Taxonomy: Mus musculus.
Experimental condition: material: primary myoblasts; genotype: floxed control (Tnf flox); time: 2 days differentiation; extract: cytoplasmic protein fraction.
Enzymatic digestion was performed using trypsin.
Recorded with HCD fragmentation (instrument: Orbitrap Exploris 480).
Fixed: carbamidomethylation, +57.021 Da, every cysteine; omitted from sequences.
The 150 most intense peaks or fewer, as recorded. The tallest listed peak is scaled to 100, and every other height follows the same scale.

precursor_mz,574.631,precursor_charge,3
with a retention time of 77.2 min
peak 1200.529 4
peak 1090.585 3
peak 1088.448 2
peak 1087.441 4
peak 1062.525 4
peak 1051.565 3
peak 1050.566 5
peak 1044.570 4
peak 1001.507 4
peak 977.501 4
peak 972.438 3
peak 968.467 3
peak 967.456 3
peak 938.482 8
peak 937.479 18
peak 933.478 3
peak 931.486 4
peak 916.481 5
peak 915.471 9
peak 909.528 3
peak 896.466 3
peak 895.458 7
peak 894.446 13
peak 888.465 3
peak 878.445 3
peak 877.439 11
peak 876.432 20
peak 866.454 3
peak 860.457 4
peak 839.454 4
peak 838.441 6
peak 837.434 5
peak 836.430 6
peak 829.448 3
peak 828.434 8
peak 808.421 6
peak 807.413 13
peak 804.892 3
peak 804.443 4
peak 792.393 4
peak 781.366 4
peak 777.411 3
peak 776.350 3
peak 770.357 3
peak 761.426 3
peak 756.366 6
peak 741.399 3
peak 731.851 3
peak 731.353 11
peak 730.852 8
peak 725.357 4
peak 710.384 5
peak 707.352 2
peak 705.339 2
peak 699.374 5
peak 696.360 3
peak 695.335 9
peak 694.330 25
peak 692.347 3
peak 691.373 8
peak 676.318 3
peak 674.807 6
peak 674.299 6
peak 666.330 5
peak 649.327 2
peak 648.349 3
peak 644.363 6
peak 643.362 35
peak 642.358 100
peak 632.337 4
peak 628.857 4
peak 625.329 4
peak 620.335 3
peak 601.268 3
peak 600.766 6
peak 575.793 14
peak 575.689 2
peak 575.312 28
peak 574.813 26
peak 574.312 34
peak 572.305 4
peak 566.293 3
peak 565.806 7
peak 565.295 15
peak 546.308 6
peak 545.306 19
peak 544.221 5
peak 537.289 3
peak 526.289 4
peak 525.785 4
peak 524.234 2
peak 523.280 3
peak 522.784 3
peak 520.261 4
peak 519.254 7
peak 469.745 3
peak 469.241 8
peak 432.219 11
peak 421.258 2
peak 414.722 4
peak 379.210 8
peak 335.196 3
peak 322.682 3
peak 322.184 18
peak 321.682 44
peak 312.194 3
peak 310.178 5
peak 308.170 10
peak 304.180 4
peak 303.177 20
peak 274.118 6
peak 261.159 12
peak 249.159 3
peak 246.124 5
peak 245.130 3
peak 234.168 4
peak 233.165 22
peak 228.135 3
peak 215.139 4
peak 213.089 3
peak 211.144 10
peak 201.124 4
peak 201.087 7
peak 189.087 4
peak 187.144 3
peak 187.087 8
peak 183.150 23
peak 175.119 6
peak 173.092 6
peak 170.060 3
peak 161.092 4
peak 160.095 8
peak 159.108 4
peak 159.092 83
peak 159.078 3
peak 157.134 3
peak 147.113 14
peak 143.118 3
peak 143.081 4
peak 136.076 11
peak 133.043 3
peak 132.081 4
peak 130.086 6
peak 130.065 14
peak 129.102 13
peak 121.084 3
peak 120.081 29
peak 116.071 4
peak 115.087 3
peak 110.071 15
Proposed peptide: GLHAWEISWPLEQR, very strong, 99%
PTMs: none
Formula: C80H116N22O21
Monoisotopic mass: 1720.8685 Da
Matched intensity: 49%
Bonds covered: 11 of 13
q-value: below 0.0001
Identified fragments:
110.071  Imm-H
143.118  a2+
159.092  Imm-W
160.095  Imm-W 13C
175.119  y1+
183.150  internal-PL-CO
201.124  internal-IS
211.144  internal-PL
246.124  internal-SW-CO
274.118  internal-SW
303.177  y2+
304.180  y2+ 13C
308.170  b3+
321.682  y5++
322.184  y5++ 13C
322.682  y5++ 13C2
379.210  b4+
414.722  y6++
432.219  y3+
537.289  a5+
545.306  y4+
546.308  y4+ 13C
565.295  b5+
566.293  b5+ 13C
625.329  y5-NH3+
642.358  y5+
643.362  y5+ 13C
644.363  y5+ 13C2
676.318  b6-H2O+
694.330  b6+
695.335  b6+ 13C
807.413  b7+
808.421  b7+ 13C
828.434  y6+
866.454  a8+
876.432  b8-H2O+
877.439  b8-H2O+ 13C
878.445  b8-H2O+ 13C2
894.446  b8+
915.471  y7+
916.481  y7+ 13C
1062.525  b9-H2O+
Another precursor seems to contribute: AEIINHLADLLTDQR, 3+, precursor 574.65. Ions: b2+ 201.087, y4+ 519.254, y5+ 632.337, y8+ 931.486, b9+ 977.501, y9+ 1044.570, b10+ 1090.585